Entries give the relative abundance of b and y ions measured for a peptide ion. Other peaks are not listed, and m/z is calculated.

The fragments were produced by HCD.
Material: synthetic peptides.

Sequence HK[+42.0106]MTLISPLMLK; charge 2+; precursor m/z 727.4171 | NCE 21
• 1316.768 — 120 y11
• 1307.721 — 100 b11
• 1194.637 — 90 b10
• 1146.662 — 999 y10
• 1015.622 — 230 y9
• 801.490 — 120 y7
• 766.428 — 100 b6
• 688.406 — 140 y6
• 658.888 — 300 y11^2
• 654.364 — 130 b11^2
• 601.374 — 90 y5
• 597.822 — 140 b10^2
• 439.212 — 100 b3
• 308.172 — 859 b2
• 260.197 — 80 y2
• 147.113 — 80 y1

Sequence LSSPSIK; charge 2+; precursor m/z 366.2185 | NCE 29
• 618.346 — 999 y6
• 531.314 — 430 y5
• 472.240 — 20 b5
• 444.282 — 470 y4
• 385.208 — 10 b4
• 347.229 — 120 y3
• 260.197 — 140 y2
• 222.644 — 10 y4^2
• 201.123 — 160 b2
• 147.113 — 100 y1

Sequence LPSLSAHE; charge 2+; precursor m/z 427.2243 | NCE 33
• 740.357 — 310 y7
• 643.305 — 999 y6
• 556.273 — 360 y5
• 443.188 — 340 y4
• 370.682 — 909 y7^2
• 356.156 — 160 y3
• 298.176 — 60 b3
• 285.119 — 759 y2
• 211.144 — 110 b2
• 148.060 — 40 y1